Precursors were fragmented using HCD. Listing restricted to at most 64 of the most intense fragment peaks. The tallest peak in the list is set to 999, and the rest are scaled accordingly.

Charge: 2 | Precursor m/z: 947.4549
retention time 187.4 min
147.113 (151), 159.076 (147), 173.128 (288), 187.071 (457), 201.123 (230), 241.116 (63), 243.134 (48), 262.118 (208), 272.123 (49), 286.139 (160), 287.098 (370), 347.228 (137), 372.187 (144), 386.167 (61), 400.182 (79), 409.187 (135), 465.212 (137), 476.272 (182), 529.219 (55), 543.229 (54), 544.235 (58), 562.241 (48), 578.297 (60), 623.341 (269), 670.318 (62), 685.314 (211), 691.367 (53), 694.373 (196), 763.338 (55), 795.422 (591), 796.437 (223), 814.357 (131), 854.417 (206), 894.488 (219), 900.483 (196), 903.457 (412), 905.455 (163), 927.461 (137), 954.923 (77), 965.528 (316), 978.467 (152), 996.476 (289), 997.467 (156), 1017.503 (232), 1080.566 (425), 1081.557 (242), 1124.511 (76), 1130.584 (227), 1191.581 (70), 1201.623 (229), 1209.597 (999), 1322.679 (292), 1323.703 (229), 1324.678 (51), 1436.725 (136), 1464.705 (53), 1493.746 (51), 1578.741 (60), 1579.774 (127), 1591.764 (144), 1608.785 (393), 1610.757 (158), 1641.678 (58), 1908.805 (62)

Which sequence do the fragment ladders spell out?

The precursor appears at m/z 947.4549 with charge 2+; its neutral mass is 1892.895 Da.

From the C-terminus, the y series, with water plus one proton (19.018) as its origin:
y1 147.113: +128.095 = K
y3 347.228: +200.115 = a gap that may be L/I + S, or T + V (this step gives no order)
y4 476.272: +129.044 = E
y5 623.341: +147.069 = F
y6 694.373: +71.032 = A
y7 795.422: +101.049 = T
y8 894.488: +99.066 = V
y9 965.528: +71.040 = A
y11 1209.597: +244.069 = a gap that may be D + E, or M(+15.99) + P (this step gives no order)
y12 1322.679: +113.082 = L/I
y13 1436.725: +114.046 = N
y14 1493.746: +57.021 = G
y15 1608.785: +115.039 = perhaps D
Difference between MH+ and the last y ion: 285.12 = an unassigned stretch

b ions, from the N-terminus, starting at a proton (1.007):
b(n) 187.071: +186.064 = a gap that may be W, or A + D, or E + G (this step gives no order)
b(n) 286.139: +99.068 = V
b(n) 685.314: +399.175 = an unassigned stretch
b(n) 814.357: +129.043 = E

The complement of y 965.528 lies 115.02 from b 814.357: D

Result: [186.064]V[115.039]GNLEDAVTAFE[200.115]K, incomplete where a mass is shown. Leu and Ile weigh the same, so both are written L.

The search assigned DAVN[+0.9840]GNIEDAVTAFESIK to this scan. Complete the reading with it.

DA accounts for the 186.064 gap (calc. 186.064).
N[+0.9840] accounts for the 115.039 gap (calc. 115.027).
SI accounts for the 200.115 gap (calc. 200.116).
The peptide's calculated mass is 1892.900 Da.

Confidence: high
Ions assigned: {"y1": 147.113, "a2": 159.076, "VT-CO internal": 173.128, "b2": 187.071, "VT internal": 201.123, "IE internal": 243.134, "VN[+0.9840]G internal": 272.123, "b3": 286.139, "N[+0.9840]GN internal": 287.098, "y3": 347.228, "VN[+0.9840]GN internal": 386.167, "N[+0.9840]GNI internal": 400.182, "y4": 476.272, "y5": 623.341, "b7": 685.314, "y6": 694.373, "y7": 795.422, "b8": 814.357, "y16 2+": 854.417, "y8": 894.488, "y9": 965.528, "y11-H2O": 1191.581, "y11": 1209.597, "y12": 1322.679, "y13": 1436.725, "y14": 1493.746, "y15": 1608.785}